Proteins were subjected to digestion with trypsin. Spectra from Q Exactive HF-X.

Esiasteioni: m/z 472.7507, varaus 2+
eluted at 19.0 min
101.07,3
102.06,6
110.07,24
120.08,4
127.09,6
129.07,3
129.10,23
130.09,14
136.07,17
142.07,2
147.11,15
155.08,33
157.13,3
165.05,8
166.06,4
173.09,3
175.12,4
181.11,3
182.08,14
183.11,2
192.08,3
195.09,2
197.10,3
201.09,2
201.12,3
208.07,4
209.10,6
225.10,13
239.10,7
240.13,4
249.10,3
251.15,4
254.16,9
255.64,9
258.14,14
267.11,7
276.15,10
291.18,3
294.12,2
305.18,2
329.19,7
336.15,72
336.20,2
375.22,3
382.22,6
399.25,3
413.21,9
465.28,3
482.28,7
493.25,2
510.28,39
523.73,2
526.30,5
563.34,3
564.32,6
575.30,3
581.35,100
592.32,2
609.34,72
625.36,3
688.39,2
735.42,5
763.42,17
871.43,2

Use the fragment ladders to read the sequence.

Converting the precursor at m/z 472.7507 (2+) to neutral mass gives 943.487 Da.

The y-ion series, read from the C-terminus, with a start of 19.018 (water plus a proton):
y1 182.08: +163.06 = Y
y2 239.10: +57.02 = G
y3 336.15: +97.05 = P
MH+ exceeds the last y ion by 608.34, corresponding to an open gap

b series | from N-terminus | start H+ (1.007):
b2 254.16: +253.15 = a gap (could be P + R, in either order)
b3 382.22: +128.06 = Q
b4 510.28: +128.06 = Q
b5 609.34: +99.06 = V
b7 763.42: +154.08 = a gap (could be G + P, in either order)
Final b -> MH+ less water: 163.06 = Y

That gives <gap 253.15>QQVPGY; these steps do not settle the rest.

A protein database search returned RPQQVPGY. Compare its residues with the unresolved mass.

253.15 Da is RP, whose residues add up to 253.154.
Peptide mass: 943.488 Da (calculated).

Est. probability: 99%
Assigned peaks: 101.07 is immonium Q, 127.09 is int PG-CO, 136.07 is immonium Y, 155.08 is int PG, 182.08 is y1, 239.10 is y2, 254.16 is b2, 255.64 is b4(2+), 305.18 is b5(2+), 336.15 is y3, 382.22 is b3, 482.28 is a4, 493.25 is b4-NH3, 510.28 is b4, 581.35 is a5, 592.32 is b5-NH3, 609.34 is b5, 688.39 is b6-H2O, 735.42 is a7, 763.42 is b7